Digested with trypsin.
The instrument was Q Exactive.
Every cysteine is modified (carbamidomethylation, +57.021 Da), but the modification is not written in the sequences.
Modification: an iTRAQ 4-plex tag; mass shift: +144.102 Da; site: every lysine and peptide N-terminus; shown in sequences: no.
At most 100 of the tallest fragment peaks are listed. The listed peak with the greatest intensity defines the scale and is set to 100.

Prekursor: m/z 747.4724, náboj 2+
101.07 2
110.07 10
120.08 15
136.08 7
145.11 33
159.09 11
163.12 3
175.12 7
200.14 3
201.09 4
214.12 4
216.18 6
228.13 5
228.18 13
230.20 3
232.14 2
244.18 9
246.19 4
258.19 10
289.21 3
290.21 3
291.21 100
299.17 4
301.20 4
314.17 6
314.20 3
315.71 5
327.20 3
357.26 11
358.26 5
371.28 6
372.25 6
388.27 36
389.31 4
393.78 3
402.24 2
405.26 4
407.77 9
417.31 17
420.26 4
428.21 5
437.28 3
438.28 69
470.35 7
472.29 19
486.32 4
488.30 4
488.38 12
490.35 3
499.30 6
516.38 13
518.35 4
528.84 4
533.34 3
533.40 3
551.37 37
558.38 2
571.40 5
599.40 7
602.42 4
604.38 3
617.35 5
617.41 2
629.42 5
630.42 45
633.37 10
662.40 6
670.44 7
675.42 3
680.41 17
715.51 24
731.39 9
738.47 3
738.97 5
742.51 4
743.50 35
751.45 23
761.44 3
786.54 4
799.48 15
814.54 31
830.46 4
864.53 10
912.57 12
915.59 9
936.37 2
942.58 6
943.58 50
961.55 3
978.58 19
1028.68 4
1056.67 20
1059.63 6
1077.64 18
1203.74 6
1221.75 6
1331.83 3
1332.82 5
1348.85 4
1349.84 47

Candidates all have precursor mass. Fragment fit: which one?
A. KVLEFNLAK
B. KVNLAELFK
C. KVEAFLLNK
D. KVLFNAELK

B, KVNLAELFK. Matched b and y ions by option: 6 for A, 20 for B, 8 for C and 8 for D.

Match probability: 99%
Fragment assignments: 291.21 = y1 +K | 438.28 = y2 +F | 551.37 = y3 +L | 680.41 = y4 +E | 751.45 = y5 +A | 864.53 = y6 +L | 978.58 = y7 +N | 1077.64 = y8 +V | 417.31 = b1 +K | 516.38 = b2 +V | 630.42 = b3 +N | 743.50 = b4 +L | 372.25 = b4++ | 814.54 = b5 +A | 407.77 = b5++ | 943.58 = b6 +E | 472.29 = b6++ | 1056.67 = b7 +L | 528.84 = b7++ | 1203.74 = b8 +F | 662.40 = y4-H2O | 961.55 = y7-NH3 | 1059.63 = y8-H2O | 389.31 = a1 | 488.38 = a2 | 602.42 = a3 | 715.51 = a4 | 786.54 = a5 | 915.59 = a6 | 1028.68 = a7 | 738.47 = prec-H2O++ | 738.97 = prec-NH3++ | 200.14 = NL-CO internal | 201.09 = AE internal | 214.12 = VN internal | 228.13 = NL internal | 299.17 = NLA internal | 314.17 = LAE internal | 327.20 = VNL internal | 428.21 = NLAE internal | 120.08 = imm F | 145.11 = cleaved tag